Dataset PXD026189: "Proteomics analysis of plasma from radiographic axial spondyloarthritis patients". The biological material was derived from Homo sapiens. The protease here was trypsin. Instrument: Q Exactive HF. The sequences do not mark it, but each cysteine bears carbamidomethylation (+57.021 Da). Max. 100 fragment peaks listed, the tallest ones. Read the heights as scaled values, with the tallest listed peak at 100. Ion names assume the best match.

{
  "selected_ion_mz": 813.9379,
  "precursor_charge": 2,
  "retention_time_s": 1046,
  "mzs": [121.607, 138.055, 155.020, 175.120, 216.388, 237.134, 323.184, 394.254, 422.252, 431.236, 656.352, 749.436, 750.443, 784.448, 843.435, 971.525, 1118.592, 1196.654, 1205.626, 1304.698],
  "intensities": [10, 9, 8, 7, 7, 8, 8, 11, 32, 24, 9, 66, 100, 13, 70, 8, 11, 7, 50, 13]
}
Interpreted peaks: y1 +R 175.12 | y3 +QQ 431.24 | y7 843.44 | y8 +K 971.53 | y9 +F 1118.59 | y10 +S 1205.63 | y11 +V 1304.70 | b3 +KGH 323.18 | b4 +V 422.25 | b6 +SF 656.35 | b7 +K 784.45 | b11 1196.65 | a4 394.25 | int HV 237.13
Candidates:
* KGHVSFKPSLDQQR - confident, 99%
Mods: none
Molecular formula: C71H115N23O21
Calculated monoisotopic mass: 1625.8638 Da
Intensity explained: 58%
Protein match: Inter-alpha-trypsin inhibitor heavy chain H3 (ITIH3, Q06033)